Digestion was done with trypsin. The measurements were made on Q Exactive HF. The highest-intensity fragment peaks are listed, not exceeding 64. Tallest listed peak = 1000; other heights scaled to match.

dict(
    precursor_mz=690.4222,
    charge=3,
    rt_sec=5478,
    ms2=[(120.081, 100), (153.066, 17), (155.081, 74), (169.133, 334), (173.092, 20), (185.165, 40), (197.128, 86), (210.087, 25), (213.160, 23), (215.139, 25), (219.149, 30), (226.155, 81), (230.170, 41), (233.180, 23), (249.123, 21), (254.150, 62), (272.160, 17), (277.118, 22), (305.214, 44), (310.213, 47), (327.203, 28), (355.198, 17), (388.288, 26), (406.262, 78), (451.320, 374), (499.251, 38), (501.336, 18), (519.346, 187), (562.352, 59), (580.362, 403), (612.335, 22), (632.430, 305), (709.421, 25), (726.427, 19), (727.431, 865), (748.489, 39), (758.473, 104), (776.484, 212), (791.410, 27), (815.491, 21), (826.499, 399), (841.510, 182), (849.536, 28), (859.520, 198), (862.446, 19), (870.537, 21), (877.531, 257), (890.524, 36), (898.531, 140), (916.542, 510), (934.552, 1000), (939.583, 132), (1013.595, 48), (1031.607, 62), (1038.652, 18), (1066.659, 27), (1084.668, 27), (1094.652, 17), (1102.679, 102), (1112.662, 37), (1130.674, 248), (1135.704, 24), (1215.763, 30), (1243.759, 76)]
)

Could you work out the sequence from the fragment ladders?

The neutral mass of the precursor (m/z 690.4222, 3+) is 2068.245 Da.

Start at 19.018 (water plus a proton) and follow the y series from the C-terminus:
y1 451.320: +432.302 = K(+304.21)
y2 580.362: +129.042 = E
y3 727.431: +147.069 = F
y4 826.499: +99.068 = V
y5 939.583: +113.084 = L/I
y6 1038.652: +99.069 = V
y7 1135.704: +97.052 = P
The last y ion falls 933.55 short of MH+, which corresponds to a gap (residues unknown)

In the b series, reading runs from the N-terminus and begins at a proton (1.007):
b1 406.262: +405.255 = T with the terminal +304.21
b2 519.346: +113.084 = L/I
b3 632.430: +113.084 = L/I
b5 776.484: +144.054 = a gap (could be G + S, in either order)
b6 877.531: +101.047 = T
b7 934.552: +57.021 = G
b8 1031.607: +97.055 = P
b9 1130.674: +99.067 = V
b10 1243.759: +113.085 = L/I

Sequence with mass gaps: (tmtpro)-TLL{144.054}TGPVLVFEK(tmtpro). Each L may be isoleucine.

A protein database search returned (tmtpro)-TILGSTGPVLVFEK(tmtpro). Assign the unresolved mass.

- GS: calculated 144.053, observed 144.054
Whole peptide: calculated 2068.243 Da, measured 2068.245.

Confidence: almost certain, 99%
Marked peaks:
- b7, 934.552
- y3, 727.431
- b7-H2O, 916.542
- y2, 580.362
- y4, 826.499
- y1, 451.320
- PV-CO internal, 169.133
- b3, 632.430
- b6, 877.531
- b9, 1130.674
- b5, 776.484
- b6-H2O, 859.520
- b2, 519.346
- y5, 939.583
- b5-H2O, 758.473
- a9, 1102.679
- Imm-F, 120.081
- PV internal, 197.128
- b1, 406.262
- b10, 1243.759
- GP internal, 155.081
- b8, 1031.607
- GPV internal, 254.150
- y2-H2O, 562.352
- b8-H2O, 1013.595
- PVL internal, 310.213
- whole tag, 305.214
- VL-CO internal, 185.165
- a5, 748.489
- b9-H2O, 1112.662
- a10, 1215.763
- a6, 849.536
- y3-H2O, 709.421
- y7, 1135.704
- VL internal, 213.160
- FE internal, 277.118
- FE-CO internal, 249.123
- b2-H2O, 501.336
- y6, 1038.652
- TGPV internal, 355.198